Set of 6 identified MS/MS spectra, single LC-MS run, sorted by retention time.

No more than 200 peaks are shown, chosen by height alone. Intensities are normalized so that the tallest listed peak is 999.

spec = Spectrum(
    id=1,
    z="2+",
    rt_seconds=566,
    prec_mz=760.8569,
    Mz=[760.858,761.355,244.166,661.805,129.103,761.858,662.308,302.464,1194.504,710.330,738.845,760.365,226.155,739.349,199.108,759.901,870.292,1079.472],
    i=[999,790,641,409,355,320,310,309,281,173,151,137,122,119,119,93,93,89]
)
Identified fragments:
y(2) +PK: 244.166
y(11): 1079.472
y(12) +D: 1194.504
y(13)^2 +K: 661.805
y(14)^2 +P: 710.330
b(2) +TP: 199.108
y(1)-H2O: 129.103
y(2)-H2O: 226.155
p^2: 760.858
y(13)^2 iso1: 662.308
p^2 iso1: 761.355
p^2 iso2: 761.858
Call: TPKDDAASSSESTPK, 90%
Mass error: -0.6 ppm

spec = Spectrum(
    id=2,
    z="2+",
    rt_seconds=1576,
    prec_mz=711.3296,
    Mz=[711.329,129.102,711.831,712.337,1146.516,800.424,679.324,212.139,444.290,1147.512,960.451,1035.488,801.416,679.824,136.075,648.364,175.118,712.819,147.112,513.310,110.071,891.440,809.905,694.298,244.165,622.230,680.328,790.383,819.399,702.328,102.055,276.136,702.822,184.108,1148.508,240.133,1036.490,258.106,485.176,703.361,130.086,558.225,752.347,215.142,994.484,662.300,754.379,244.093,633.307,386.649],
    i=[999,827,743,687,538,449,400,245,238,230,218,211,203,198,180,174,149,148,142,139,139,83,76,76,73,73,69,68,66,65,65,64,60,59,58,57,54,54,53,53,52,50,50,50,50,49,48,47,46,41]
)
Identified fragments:
y(4): 444.290
y(7) +GSD: 703.361
y(8) +P: 800.424
y(9) +C[+57.0215]: 960.451
y(11) +GE: 1146.516
b(2) +M[+15.9949]K: 276.136
b(5) +GEC[+57.0215]: 622.230
b(2)-CH4SO: 212.139
p-CH4SO^2: 679.324
p-H2O^2: 702.328
p^2: 711.329
E immonium: 102.055
p-CH4SO^2 iso1: 679.824
p-CH4SO^2 iso2: 680.328
p^2 iso1: 711.831
p^2 iso2: 712.337
y(11) iso1: 1147.512
y(11) iso2: 1148.508
Call: M[+15.9949]KGEC[+57.0215]PGSDGVRL, 90%
Mass error: +0.5 ppm

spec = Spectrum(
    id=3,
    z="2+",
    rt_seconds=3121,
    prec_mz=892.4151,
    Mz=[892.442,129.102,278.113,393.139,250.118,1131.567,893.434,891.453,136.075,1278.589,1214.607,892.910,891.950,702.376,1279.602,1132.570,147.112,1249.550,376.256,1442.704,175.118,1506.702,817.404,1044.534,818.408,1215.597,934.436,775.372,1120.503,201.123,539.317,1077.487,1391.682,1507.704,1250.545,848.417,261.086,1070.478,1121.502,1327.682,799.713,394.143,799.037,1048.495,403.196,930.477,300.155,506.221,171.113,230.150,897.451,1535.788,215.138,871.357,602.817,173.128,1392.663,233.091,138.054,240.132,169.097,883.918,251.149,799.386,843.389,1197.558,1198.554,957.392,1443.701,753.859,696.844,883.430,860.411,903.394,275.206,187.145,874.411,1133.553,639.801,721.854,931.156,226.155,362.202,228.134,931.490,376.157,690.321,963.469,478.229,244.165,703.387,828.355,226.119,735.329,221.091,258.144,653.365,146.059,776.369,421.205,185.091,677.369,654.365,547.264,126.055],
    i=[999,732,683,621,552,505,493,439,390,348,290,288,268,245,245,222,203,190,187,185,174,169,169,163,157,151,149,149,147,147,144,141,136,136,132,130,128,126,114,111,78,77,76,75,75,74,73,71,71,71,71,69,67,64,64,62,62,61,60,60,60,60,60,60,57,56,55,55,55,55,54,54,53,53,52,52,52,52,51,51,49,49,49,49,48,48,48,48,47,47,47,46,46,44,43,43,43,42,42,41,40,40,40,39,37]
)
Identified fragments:
y(1) +K: 147.112
y(2) +K: 275.206
y(3) +T: 376.256
y(4) +Y: 539.317
y(5) +Y: 702.376
y(6) +D: 817.404
y(7) +I: 930.477
y(8) +N: 1044.534
y(9) +S: 1131.567
y(10) +M[+15.9949]: 1278.589
y(10)^2: 639.801
y(11) +I: 1391.682
y(12) +D: 1506.702
y(12)^2: 753.859
b(2) +NY: 278.113
b(3) +D: 393.139
b(4) +I: 506.221
y(1)-H2O: 129.102
y(6)-H2O: 799.386
y(10)-CH4SO: 1214.607
y(11)-CH4SO: 1327.682
y(12)-CH4SO: 1442.704
y(12)-CH4SO^2: 721.854
b(2)-NH3: 261.086
a(2): 250.118
a(4): 478.229
p-CH4SO^2: 860.411
internal-NI: 228.134
internal-TK: 230.150
Y immonium: 136.075
b(3) iso1: 394.143
y(6) iso1: 818.408
y(9) iso1: 1132.570
y(10) iso1: 1279.602
y(12)-CH4SO iso1: 1443.701
y(12) iso1: 1507.704
Call: NYDIM[+15.9949]SNIDYYTKK, 99%
Mass error: +1.2 ppm

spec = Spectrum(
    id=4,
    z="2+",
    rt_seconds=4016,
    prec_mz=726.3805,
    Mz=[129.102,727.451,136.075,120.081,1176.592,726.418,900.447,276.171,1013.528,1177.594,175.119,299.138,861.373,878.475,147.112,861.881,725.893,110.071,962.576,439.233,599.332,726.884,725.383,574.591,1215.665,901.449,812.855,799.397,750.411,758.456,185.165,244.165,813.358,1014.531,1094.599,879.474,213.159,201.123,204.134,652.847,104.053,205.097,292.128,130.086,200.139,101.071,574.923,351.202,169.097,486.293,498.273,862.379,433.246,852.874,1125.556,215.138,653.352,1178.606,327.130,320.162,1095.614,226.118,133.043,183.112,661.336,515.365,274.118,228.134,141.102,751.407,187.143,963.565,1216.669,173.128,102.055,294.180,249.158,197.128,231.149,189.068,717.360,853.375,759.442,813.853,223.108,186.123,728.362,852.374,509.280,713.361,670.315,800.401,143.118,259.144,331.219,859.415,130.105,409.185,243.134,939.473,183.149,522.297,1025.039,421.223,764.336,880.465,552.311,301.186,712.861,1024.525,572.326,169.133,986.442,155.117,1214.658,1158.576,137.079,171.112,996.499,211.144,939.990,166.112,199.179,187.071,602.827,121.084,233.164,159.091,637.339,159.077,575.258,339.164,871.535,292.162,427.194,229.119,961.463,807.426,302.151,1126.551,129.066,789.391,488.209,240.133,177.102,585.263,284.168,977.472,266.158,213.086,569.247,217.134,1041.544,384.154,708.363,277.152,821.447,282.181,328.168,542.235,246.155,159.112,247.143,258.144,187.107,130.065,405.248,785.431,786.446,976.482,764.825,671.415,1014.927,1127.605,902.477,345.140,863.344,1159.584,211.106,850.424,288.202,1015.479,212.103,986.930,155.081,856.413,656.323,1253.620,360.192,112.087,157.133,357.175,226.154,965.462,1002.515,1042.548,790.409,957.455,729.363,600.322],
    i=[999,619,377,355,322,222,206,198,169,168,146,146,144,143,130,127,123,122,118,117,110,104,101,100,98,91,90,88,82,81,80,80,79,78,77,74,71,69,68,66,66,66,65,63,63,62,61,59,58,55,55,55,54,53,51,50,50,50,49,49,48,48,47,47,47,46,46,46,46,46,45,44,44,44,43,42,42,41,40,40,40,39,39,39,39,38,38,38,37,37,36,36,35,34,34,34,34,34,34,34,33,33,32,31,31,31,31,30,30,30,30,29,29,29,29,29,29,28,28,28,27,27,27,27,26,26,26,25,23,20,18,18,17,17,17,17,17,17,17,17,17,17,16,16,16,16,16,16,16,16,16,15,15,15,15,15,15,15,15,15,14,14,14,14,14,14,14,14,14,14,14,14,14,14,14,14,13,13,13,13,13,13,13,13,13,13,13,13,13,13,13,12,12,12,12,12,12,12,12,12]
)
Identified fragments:
y(1) +K: 147.112
y(2) +F: 294.180
y(3) +G: 351.202
y(4) +F: 498.273
y(6) +ET: 728.362
y(7) +A: 799.397
y(8) +T: 900.447
y(9) +L: 1013.528
y(10) +Y: 1176.592
y(11)^2 +K: 652.847
b(2) +FK: 276.171
b(3) +Y: 439.233
b(4) +L: 552.311
b(10): 1158.576
y(1)-H2O: 129.102
y(1)-NH3: 130.086
y(2)-NH3: 277.152
y(9)-NH3: 996.499
b(2)-NH3: 259.144
b(3)-H2O: 421.223
internal-KYL: 405.248
E immonium: 102.055
F immonium: 120.081
Y immonium: 136.075
F immonium iso1: 121.084
y(1)-H2O iso1: 130.105
Y immonium iso1: 137.079
y(11)^2 iso1: 653.352
y(6) iso1: 729.363
y(7) iso1: 800.401
y(8) iso1: 901.449
y(9) iso1: 1014.531
b(10) iso1: 1159.584
y(10) iso1: 1177.594
y(10) iso2: 1178.606
Call: FKYLTAETFGFK, 99%
Mass error: -2.2 ppm

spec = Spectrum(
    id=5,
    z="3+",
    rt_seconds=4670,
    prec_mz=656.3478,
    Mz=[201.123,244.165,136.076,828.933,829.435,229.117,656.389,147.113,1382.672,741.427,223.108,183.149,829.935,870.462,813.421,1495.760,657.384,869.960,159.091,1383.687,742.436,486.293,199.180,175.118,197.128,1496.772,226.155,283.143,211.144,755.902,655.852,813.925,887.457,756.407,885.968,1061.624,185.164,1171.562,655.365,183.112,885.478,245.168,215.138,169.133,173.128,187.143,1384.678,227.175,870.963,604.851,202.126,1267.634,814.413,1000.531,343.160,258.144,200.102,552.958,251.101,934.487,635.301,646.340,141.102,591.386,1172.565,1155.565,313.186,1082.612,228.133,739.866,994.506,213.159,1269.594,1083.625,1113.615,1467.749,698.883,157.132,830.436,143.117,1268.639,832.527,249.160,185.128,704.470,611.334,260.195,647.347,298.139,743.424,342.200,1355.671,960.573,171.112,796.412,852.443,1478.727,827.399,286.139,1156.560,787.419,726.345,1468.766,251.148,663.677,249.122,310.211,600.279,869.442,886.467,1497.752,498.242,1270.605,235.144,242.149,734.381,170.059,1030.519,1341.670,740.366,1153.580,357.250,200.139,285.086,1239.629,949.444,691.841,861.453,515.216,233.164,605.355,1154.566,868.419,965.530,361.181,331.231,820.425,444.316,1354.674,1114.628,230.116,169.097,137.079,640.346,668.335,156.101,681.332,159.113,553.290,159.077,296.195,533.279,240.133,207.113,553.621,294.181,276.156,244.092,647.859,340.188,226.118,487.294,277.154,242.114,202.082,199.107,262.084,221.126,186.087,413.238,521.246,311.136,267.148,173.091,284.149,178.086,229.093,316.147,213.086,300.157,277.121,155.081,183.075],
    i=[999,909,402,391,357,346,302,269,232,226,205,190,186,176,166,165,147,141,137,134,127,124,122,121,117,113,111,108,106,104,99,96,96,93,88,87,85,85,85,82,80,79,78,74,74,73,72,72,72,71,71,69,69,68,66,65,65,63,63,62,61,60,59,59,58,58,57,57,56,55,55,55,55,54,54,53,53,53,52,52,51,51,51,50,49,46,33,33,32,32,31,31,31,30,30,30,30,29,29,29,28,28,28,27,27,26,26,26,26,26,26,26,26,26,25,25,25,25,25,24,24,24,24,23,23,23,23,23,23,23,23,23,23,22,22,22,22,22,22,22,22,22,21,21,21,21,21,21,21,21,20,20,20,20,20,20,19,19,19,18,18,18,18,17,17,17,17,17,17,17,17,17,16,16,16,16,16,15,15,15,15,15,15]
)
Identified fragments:
y(1) +K: 147.113
y(2) +P: 244.165
y(3) +I: 357.250
y(11)^2: 604.851
y(13)^2 +GM: 698.883
y(14)^2 +N: 755.902
y(15)^2 +D: 813.421
y(16)^2 +L: 869.960
b(2) +DI: 229.117
b(3) +L: 342.200
y(2)-H2O: 226.155
y(16)-NH3^2: 861.453
a(2): 201.123
internal-LDN: 343.160
internal-VELA: 413.238
internal-PARDVE: 668.335
a(2) iso1: 202.126
y(2) iso1: 245.168
y(11)^2 iso1: 605.355
y(14)^2 iso1: 756.407
y(15)^2 iso1: 813.925
y(16)^2 iso1: 870.462
y(16)^2 iso2: 870.963
Call: DILDNGMPARDVELAIPK, 90%
Mass error: +1.1 ppm

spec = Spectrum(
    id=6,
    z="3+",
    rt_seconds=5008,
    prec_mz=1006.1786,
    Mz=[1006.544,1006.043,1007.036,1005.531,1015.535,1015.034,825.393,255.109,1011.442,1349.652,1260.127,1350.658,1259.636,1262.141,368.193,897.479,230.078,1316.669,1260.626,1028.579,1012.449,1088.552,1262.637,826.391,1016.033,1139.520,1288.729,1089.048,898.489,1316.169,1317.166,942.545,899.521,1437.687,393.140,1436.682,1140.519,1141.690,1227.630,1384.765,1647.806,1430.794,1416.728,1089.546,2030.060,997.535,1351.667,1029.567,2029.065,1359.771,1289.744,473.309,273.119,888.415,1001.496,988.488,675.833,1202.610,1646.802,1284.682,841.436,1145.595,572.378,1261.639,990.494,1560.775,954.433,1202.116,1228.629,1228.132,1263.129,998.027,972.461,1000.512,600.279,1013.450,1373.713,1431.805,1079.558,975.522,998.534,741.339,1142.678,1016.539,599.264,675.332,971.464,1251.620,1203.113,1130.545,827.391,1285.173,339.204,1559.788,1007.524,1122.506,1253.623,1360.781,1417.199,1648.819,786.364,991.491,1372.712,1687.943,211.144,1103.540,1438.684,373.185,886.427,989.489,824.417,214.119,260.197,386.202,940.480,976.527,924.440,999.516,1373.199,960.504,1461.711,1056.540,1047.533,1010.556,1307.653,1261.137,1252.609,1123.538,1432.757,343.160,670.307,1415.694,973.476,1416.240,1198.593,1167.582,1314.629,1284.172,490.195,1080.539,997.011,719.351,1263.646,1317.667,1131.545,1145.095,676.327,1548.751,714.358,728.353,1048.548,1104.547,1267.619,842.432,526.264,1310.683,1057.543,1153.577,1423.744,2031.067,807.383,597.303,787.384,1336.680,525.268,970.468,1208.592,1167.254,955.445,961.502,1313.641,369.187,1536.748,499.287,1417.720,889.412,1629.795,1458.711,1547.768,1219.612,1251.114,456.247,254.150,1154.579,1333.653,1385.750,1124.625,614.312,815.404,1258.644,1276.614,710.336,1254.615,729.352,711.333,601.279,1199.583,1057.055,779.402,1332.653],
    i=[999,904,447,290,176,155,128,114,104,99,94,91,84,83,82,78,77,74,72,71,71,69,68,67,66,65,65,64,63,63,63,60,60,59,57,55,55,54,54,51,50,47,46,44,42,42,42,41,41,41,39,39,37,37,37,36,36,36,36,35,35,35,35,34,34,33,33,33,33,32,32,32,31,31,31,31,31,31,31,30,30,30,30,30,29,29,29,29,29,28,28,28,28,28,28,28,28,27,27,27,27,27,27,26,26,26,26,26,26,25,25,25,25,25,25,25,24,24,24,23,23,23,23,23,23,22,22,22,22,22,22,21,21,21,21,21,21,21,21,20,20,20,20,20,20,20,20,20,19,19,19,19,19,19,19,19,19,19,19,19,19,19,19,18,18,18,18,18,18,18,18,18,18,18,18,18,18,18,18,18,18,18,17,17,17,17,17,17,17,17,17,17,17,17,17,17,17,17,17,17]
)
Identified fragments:
y(2) +LK: 260.197
y(4) +NV: 473.309
y(5) +V: 572.378
y(8) +NNV: 899.521
y(9) +E: 1028.579
y(11) +FL: 1288.729
y(12) +A: 1359.771
y(13) +A: 1430.794
y(15) +EK: 1687.943
y(18) +PED: 2029.065
y(18)^2: 1015.034
y(19)^2 +M[+15.9949]: 1088.552
y(20)^2 +L: 1145.095
y(21)^2 +N: 1202.116
y(22)^2 +D: 1259.636
y(23)^2 +L: 1316.169
y(24)^2 +L: 1372.712
y(25)^2 +S: 1416.240
b(3) +NAS: 273.119
b(4) +L: 386.202
b(5) +L: 499.287
b(6) +D: 614.312
b(7) +N: 728.353
b(8) +L: 841.436
b(9) +M[+15.9949]: 988.488
y(9)-H2O: 1010.556
y(10)-NH3: 1124.625
y(19)-H2O^2: 1079.558
y(22)-CH4SO^2: 1227.630
y(22)-NH3^2: 1251.114
y(23)-CH4SO^2: 1284.172
y(23)-NH3^2: 1307.653
b(3)-H2O: 255.109
b(4)-H2O: 368.193
b(8)-NH3: 824.417
b(9)-H2O: 970.468
b(9)-NH3: 971.464
p-NH3^3: 1000.512
internal-LDN: 343.160
internal-LLDN: 456.247
internal-DNLM[+15.9949]: 490.195
internal-PEDEK: 599.264
internal-PEDEKA: 670.307
b(7) iso1: 729.352
b(8) iso1: 842.432
b(9)-NH3 iso1: 972.461
b(9) iso1: 989.489
y(18)^2 iso1: 1015.535
y(18)^2 iso2: 1016.033
y(18)^2 iso3: 1016.539
y(19)^2 iso1: 1089.048
y(19)^2 iso2: 1089.546
y(20)^2 iso1: 1145.595
y(21)^2 iso1: 1202.610
y(21)^2 iso2: 1203.113
y(22)-CH4SO^2 iso1: 1228.132
y(22)-CH4SO^2 iso2: 1228.629
y(22)-NH3^2 iso1: 1251.620
y(22)^2 iso1: 1260.127
y(22)^2 iso2: 1260.626
y(22)^2 iso3: 1261.137
y(23)-CH4SO^2 iso1: 1284.682
y(23)-CH4SO^2 iso2: 1285.173
y(23)^2 iso1: 1316.669
y(23)^2 iso2: 1317.166
y(23)^2 iso3: 1317.667
y(12) iso1: 1360.781
y(13) iso1: 1431.805
y(18) iso1: 2030.060
y(18) iso2: 2031.067
Call: NASLLDNLM[+15.9949]PEDEKAAFLENNVVNVLK, 99%
Mass error: -2.8 ppm

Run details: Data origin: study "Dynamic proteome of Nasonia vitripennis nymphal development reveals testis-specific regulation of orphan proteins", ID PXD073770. Material from Nasonia vitripennis was analysed. Proteomic profiling of heads, legs and testes of Nasonia vitripennis males across four successive pupal stages (white, red-eyed white, bicolor, black nymph), with a focus on testis differentiation. Each tissue and stage was sampled as three independent pools of 64 wasps. The enzyme used for digestion was trypsin. The mass spectrometer was Q Exactive HF.